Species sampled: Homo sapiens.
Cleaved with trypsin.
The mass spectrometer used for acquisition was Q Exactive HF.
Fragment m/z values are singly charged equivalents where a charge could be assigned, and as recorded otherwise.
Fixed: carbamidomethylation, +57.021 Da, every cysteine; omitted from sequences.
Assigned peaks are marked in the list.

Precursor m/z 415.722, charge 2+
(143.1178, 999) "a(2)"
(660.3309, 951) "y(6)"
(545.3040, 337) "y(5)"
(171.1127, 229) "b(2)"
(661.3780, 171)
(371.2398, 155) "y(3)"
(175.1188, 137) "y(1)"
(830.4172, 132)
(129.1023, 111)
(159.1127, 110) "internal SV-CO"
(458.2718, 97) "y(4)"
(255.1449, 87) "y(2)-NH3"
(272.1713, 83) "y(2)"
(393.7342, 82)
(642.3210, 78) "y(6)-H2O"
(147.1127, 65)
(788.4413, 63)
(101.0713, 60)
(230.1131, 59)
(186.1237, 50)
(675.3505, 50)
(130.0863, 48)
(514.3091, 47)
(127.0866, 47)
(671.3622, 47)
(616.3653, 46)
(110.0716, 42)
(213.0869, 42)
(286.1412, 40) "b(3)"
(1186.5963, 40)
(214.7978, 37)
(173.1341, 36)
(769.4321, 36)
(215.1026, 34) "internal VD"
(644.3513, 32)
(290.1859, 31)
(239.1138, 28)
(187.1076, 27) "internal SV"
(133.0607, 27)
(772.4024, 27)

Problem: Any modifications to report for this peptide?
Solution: No reportable modification.

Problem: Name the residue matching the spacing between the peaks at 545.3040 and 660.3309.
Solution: The difference is 115.0269, which corresponds to aspartate (D), residue mass 115.0269.

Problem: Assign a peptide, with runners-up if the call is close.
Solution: {"AVDSSVPR": "near certain"}